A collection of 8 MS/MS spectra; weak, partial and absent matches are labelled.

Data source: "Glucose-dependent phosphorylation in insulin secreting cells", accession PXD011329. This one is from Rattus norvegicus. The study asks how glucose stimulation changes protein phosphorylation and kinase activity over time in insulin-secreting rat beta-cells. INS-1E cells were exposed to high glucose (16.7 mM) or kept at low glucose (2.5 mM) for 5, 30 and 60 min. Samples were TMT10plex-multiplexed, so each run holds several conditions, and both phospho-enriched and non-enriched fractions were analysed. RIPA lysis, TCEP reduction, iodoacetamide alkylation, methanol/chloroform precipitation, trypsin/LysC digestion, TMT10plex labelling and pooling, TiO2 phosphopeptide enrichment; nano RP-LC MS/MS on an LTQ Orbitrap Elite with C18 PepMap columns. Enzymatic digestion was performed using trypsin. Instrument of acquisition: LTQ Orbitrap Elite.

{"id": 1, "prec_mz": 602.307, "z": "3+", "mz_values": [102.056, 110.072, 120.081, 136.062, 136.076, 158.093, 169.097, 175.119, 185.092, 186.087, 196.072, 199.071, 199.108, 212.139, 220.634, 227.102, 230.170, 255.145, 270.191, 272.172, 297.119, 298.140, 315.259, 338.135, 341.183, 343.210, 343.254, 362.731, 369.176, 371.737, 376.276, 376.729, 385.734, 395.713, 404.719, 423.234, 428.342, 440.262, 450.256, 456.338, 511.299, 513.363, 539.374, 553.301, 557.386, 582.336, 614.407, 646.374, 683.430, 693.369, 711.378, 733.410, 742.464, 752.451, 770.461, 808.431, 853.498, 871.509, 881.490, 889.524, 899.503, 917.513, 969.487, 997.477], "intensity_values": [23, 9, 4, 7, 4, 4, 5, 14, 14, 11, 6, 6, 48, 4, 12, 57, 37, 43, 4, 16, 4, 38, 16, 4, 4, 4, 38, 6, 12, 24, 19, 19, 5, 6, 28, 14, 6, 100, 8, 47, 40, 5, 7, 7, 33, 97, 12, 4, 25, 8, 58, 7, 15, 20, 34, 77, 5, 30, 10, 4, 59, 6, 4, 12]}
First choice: [TMT6plex]-ILTGS[Phospho]SEPEAAPAPR (0.80); [TMT6plex]-ILTGSS[Phospho]EPEAAPAPR (0.20)
The fragments leave the site open.
From protein: ProSAAS (Pcsk1n, Q9QXU9); Residues: 202-216
Ions assigned (first sequence): 175.119: y1 | 272.172: y2 | 343.210: y3 | 440.262: y4 | 220.634: y4(2+) | 511.299: y5 | 582.336: y6 | 711.378: y7 | 808.431: y8 | 404.719: y8(2+) | 343.254: b1 | 456.338: b2 | 557.386: b3 | 614.407: b4 | 997.477: b7 | 158.093: y1-NH3 | 255.145: y2-NH3 | 423.234: y4-NH3 | 693.369: y7-H2O | 395.713: y8-H2O(2+) | 539.374: b3-H2O | 683.430: b5-H3PO4 | 770.461: b6-H3PO4 | 899.503: b7-H3PO4 | 315.259: a1 | 428.342: a2 | 969.487: a7 | 169.097: internal AP | 199.108: internal EP-CO | 227.102: internal EP | 298.140: internal PEA | 369.176: internal PEAA | 102.056: imm E | 230.170: intact tag

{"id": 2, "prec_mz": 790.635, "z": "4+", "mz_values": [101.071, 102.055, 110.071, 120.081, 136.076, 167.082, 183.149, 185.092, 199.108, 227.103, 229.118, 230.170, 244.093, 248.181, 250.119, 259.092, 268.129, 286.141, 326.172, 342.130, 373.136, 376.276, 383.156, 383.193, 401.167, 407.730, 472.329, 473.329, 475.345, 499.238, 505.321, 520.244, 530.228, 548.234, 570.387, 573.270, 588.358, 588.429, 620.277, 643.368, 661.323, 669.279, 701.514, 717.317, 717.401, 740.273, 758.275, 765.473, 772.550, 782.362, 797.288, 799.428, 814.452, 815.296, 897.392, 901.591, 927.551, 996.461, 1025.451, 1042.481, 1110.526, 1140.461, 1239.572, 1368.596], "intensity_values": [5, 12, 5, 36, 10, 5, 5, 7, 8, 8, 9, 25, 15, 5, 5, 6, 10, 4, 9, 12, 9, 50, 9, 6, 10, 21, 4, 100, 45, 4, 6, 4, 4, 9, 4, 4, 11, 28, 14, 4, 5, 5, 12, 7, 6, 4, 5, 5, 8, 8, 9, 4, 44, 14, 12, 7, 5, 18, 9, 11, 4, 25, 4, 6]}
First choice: [TMT6plex]-NS[Phospho]C[Carbamidomethyl]SGPLDPSTFPSSEFLLPEDPK[TMT6plex] (0.85)
Molecular formula: C131[13C]8H214N29[15N]2O48PS; Intensity explained: 62%; Bond coverage: 8 of 23
Ions assigned: 376.276: y1 | 473.329: y2 | 588.358: y3 | 717.401: y4 | 814.452: y5 | 407.730: y5(2+) | 758.275: b4 | 815.296: b5 | 1140.461: b8 | 573.270: b3-H3PO4 | 717.317: b5-H3PO4 | 797.288: b5-H2O | 1042.481: b8-H3PO4 | 167.082: internal PS-H2O | 185.092: internal PS | 199.108: internal PE-CO | 227.103: internal PE | 229.118: internal LD | 268.129: internal PST-H2O | 286.141: internal PST | 326.172: internal PLD | 342.130: internal PED | 383.193: internal GPLD | 401.167: internal DPST | 548.234: internal PSSEF | 661.323: internal PSSEFL | 102.055: imm E | 120.081: imm F | 230.170: intact tag

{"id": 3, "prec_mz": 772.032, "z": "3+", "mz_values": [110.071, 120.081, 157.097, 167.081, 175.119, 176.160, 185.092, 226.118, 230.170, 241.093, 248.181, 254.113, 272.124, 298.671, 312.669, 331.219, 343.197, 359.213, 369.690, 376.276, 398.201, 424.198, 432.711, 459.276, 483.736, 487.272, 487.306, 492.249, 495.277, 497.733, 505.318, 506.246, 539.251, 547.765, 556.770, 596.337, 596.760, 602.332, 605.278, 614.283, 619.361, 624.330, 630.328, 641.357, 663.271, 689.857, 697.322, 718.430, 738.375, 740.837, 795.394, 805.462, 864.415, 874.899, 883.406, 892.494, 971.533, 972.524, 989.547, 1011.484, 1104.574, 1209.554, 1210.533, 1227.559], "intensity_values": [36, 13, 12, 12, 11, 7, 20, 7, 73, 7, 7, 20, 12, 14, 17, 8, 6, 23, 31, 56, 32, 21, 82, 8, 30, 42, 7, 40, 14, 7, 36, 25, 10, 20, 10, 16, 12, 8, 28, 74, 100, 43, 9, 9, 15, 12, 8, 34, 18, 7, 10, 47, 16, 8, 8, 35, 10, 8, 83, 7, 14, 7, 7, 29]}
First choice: [TMT6plex]-EQHNGS[Phospho]FTDPSSVNEK[TMT6plex] (0.99)
Molecular formula: C89[13C]8H151N24[15N]2O37P; Intensity explained: 79%; Bond coverage: 13 of 15; From protein: Vacuole membrane protein 1 (Vmp1, Q91ZQ0); Residues: 18-33
Ions assigned: 376.276: y1 | 505.318: y2 | 619.361: y3 | 718.430: y4 | 805.462: y5 | 892.494: y6 | 989.547: y7 | 495.277: y7(2+) | 1104.574: y8 | 359.213: b1 | 487.272: b2 | 624.330: b3 | 312.669: b3(2+) | 738.375: b4 | 369.690: b4(2+) | 795.394: b5 | 398.201: b5(2+) | 663.271: b9(2+) | 487.306: y2-H2O | 602.332: y3-NH3 | 971.533: y7-H2O | 972.524: y7-NH3 | 864.415: b6-H3PO4 | 432.711: b6-H3PO4(2+) | 1011.484: b7-H3PO4 | 506.246: b7-H3PO4(2+) | 556.770: b8-H3PO4(2+) | 1227.559: b9-H3PO4 | 614.283: b9-H3PO4(2+) | 331.219: a1 | 459.276: a2 | 596.337: a3 | 157.097: internal PS-CO | 167.081: internal PS-H2O | 185.092: internal PS | 254.113: internal PSS-H2O | 272.124: internal PSS | 110.071: imm H | 120.081: imm F | 230.170: intact tag

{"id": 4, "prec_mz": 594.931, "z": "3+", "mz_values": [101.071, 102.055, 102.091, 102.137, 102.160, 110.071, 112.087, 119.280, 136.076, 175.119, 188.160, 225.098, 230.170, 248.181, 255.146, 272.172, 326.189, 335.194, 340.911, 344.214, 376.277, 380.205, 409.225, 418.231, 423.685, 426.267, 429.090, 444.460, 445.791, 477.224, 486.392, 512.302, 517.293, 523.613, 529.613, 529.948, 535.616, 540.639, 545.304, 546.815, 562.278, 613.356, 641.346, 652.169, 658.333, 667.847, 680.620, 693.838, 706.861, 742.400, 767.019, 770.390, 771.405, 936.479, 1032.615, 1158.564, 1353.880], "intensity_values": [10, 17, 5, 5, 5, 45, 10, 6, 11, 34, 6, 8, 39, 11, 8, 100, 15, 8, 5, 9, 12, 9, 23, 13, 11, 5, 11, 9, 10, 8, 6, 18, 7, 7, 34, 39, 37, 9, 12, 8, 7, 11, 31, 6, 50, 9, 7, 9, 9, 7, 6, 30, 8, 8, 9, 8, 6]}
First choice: [TMT6plex]-GGPAEEPS[Phospho]PRGS[Phospho]PR (0.99)
Molecular formula: C65[13C]4H114N21[15N]O29P2; Intensity explained: 38%; Bond coverage: 6 of 13
Ions assigned: 175.119: y1 | 272.172: y2 | 344.214: b2 | 512.302: b4 | 641.346: b5 | 770.390: b6 | 255.146: y2-NH3 | 326.189: y6-H3PO4(2+) | 613.356: a5 | 562.278: precursor-H3PO4(3+) | 102.055: imm E | 112.087: imm R-NH3 | 230.170: intact tag

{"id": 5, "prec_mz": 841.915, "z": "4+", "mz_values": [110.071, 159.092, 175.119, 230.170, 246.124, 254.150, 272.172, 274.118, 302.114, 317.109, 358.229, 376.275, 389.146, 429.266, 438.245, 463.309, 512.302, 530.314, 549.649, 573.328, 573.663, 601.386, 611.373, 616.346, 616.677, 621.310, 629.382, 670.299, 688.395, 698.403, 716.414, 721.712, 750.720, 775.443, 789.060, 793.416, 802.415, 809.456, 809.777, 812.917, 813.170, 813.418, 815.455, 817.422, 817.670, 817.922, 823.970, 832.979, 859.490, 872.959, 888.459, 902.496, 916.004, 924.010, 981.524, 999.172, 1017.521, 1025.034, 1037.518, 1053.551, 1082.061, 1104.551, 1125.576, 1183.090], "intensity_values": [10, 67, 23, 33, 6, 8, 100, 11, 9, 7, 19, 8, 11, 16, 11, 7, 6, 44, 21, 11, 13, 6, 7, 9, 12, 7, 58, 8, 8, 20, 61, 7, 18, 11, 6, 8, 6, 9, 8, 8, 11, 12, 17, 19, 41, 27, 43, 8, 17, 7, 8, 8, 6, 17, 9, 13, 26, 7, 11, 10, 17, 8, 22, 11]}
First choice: [TMT6plex]-QATVSWDSGGSDEAPPK[TMT6plex]PSRPGYPS[Phospho]PR (0.95)
Molecular formula: C138[13C]8H225N38[15N]2O49P; Intensity explained: 75%; Bond coverage: 11 of 26; From protein: Focal adhesion kinase 1 (Ptk2, O35346); Residues: 698-724
Ions assigned: 175.119: y1 | 272.172: y2 | 872.959: y13(2+) | 358.229: b1 | 429.266: b2 | 530.314: b3 | 629.382: b4 | 716.414: b5 | 902.496: b6 | 1017.521: b7 | 1104.551: b8 | 438.245: y4-H3PO4 | 775.443: y12-H3PO4(2+) | 823.970: y13-H3PO4(2+) | 859.490: y14-H3PO4(2+) | 924.010: y15-H3PO4(2+) | 981.524: y16-H3PO4(2+) | 1025.034: y17-H3PO4(2+) | 1053.551: y18-H3PO4(2+) | 1082.061: y19-H3PO4(2+) | 1125.576: y20-H3PO4(2+) | 1183.090: y21-H3PO4(2+) | 512.302: b3-H2O | 611.373: b4-H2O | 698.403: b5-H2O | 601.386: a4 | 817.422: precursor-H3PO4(4+) | 246.124: internal SW-CO | 274.118: internal SW | 302.114: internal WD | 317.109: internal DSGG | 389.146: internal SWD | 159.092: imm W | 230.170: intact tag | 817.670: precursor-H3PO4(4+) isotope | 817.922: precursor-H3PO4(4+) 2nd isotope

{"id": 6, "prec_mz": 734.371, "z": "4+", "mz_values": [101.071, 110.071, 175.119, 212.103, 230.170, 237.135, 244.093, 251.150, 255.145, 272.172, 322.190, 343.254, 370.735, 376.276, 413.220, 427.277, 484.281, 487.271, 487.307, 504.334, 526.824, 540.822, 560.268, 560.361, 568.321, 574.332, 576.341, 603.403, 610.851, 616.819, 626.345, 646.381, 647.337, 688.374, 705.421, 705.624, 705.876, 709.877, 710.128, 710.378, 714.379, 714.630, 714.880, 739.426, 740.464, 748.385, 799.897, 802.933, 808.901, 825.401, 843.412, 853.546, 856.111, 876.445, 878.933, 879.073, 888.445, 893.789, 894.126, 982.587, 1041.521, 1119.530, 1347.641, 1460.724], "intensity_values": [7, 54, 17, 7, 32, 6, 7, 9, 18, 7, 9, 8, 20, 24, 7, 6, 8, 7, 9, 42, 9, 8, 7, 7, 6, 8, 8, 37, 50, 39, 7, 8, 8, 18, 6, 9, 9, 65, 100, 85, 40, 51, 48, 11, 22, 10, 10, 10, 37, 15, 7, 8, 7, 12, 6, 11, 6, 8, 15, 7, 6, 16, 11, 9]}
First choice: [TMT6plex]-AADRLPNLAS[Phospho]PSAEGPPRPC[Carbamidomethyl]PGAAPR (0.90)
Molecular formula: C119[13C]4H202N38[15N]O40PS; Intensity explained: 48%; Bond coverage: 11 of 25; From protein: Target of myb1 homolog (Chicken) (Tom1, Q5XI21); Residues: 453-478
Ions assigned: 175.119: y1 | 272.172: y2 | 568.321: y6 | 825.401: y8 | 616.819: y12(2+) | 808.901: y16(2+) | 487.271: b3 | 322.190: b4(2+) | 484.281: b7(2+) | 540.822: b8(2+) | 576.341: b9(2+) | 888.445: b24(3+) | 255.145: y2-NH3 | 799.897: y16-H2O(2+) | 878.933: y18-H3PO4(2+) | 626.345: b4-NH3 | 739.426: b5-NH3 | 610.851: b10-H3PO4(2+) | 802.933: b14-H3PO4(2+) | 843.412: b14-NH3(2+) | 709.877: precursor-H3PO4(4+) | 230.170: intact tag | 710.128: precursor-H3PO4(4+) isotope | 710.378: precursor-H3PO4(4+) 2nd isotope

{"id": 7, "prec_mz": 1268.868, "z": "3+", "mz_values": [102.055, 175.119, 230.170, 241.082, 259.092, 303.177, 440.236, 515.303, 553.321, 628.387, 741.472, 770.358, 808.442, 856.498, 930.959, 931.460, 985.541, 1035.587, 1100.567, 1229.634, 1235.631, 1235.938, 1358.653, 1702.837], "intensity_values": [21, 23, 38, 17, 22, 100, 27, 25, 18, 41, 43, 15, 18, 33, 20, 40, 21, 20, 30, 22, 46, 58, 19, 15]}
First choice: [TMT6plex]-DGLLLDEDEEEEEAAES[Phospho]EEDDNLS[Phospho]SVLHQR (0.45); [TMT6plex]-DGLLLDEDEEEEEAAES[Phospho]EEDDNLSS[Phospho]VLHQR (0.45)
The fragments leave the site open.
From protein: ATP-binding cassette sub-family C member 8 (Abcc8, Q09429); Residues: 964-993
Ions assigned (first sequence): 175.119: y1 | 303.177: y2 | 440.236: y3 | 553.321: y4 | 515.303: b3 | 628.387: b4 | 741.472: b5 | 856.498: b6 | 985.541: b7 | 1100.567: b8 | 1358.653: b10 | 808.442: y7-H3PO4 | 241.082: internal EE-H2O | 259.092: internal EE | 102.055: imm E | 230.170: intact tag

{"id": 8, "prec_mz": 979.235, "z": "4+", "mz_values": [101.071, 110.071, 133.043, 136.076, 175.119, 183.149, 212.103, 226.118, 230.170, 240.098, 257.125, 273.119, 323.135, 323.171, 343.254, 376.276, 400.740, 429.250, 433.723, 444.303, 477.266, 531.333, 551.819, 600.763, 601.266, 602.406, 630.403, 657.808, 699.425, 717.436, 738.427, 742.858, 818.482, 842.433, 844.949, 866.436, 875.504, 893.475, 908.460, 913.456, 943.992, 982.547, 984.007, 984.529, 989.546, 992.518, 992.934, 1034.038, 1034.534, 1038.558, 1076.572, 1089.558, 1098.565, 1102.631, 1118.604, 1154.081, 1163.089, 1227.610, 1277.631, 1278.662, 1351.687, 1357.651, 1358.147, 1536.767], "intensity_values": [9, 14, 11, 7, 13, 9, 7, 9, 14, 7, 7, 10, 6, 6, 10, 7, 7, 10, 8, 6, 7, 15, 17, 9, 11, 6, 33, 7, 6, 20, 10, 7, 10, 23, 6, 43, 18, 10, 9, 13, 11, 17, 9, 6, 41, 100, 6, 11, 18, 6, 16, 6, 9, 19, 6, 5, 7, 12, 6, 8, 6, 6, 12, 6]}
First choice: [TMT6plex]-ITSVSTGNLC[Carbamidomethyl]TEEQT[Phospho]PPPRPEAYPIPTQTYTR (0.95)
Molecular formula: C164[13C]4H267N43[15N]O59PS; Intensity explained: 61%; Bond coverage: 15 of 31
Ions assigned: 175.119: y1 | 866.436: y7 | 433.723: y7(2+) | 1076.572: y9 | 1536.767: y13 | 943.992: y16(2+) | 992.518: y17(2+) | 343.254: b1 | 444.303: b2 | 531.333: b3 | 630.403: b4 | 717.436: b5 | 818.482: b6 | 875.504: b7 | 989.546: b8 | 1102.631: b9 | 984.007: y17-NH3(2+) | 1034.038: y18-H3PO4(2+) | 1277.631: y22-H3PO4(2+) | 1357.651: y23-H3PO4(2+) | 699.425: b5-H2O | 602.406: a4 | 273.119: internal TGN | 101.071: imm Q | 133.043: imm C(cam) | 136.076: imm Y | 230.170: intact tag | 1034.534: y18-H3PO4(2+) isotope | 1358.147: y23-H3PO4(2+) isotope